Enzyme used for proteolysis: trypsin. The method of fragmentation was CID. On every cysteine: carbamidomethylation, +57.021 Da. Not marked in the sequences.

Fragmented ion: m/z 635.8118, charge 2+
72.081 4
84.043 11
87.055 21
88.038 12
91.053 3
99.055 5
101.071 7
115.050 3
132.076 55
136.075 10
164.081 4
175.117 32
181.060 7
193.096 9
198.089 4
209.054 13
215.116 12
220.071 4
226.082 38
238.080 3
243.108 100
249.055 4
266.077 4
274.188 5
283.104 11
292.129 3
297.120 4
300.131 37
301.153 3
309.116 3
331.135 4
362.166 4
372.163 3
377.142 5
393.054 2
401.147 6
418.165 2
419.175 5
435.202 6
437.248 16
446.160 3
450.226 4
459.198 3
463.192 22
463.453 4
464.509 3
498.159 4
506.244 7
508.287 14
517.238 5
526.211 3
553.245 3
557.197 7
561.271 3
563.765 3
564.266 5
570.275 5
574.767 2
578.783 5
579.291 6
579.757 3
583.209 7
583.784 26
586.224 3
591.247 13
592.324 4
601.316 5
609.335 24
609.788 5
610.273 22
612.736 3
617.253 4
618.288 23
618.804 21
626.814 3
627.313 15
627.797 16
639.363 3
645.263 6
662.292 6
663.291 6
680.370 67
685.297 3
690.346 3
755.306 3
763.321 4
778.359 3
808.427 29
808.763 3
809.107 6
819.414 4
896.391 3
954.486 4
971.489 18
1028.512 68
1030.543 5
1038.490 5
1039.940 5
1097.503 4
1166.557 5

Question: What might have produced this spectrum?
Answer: NQGYQATAYVR - 0.99

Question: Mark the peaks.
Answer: 175.117 -> y1 | 274.188 -> y2 | 437.248 -> y3 | 508.287 -> y4 | 609.335 -> y5 | 680.370 -> y6 | 808.427 -> y7 | 971.489 -> y8 | 1028.512 -> y9 | 578.783 -> y10^2 | 243.108 -> b2 | 300.131 -> b3 | 463.192 -> b4 | 591.247 -> b5 | 662.292 -> b6 | 506.244 -> y9-NH3^2 | 570.275 -> y10-NH3^2 | 226.082 -> b2-NH3 | 283.104 -> b3-NH3 | 446.160 -> b4-NH3 | 645.263 -> b6-NH3 | 87.055 -> a1 | 215.116 -> a2 | 626.814 -> p-H2O^2 | 292.129 -> internal-YQ | 72.081 -> imm V | 84.043 -> imm Q-NH3 | 101.071 -> imm Q | 136.075 -> imm Y

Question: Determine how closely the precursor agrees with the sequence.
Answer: Theory gives m/z 635.8124; the error is then -0.9 ppm.

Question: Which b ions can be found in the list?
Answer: b2, b3, b4, b5 and b6.

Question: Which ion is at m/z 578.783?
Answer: At m/z 578.783 the ion is y10^2, which denotes the last 10 residues (QGYQATAYVR), charge 2+.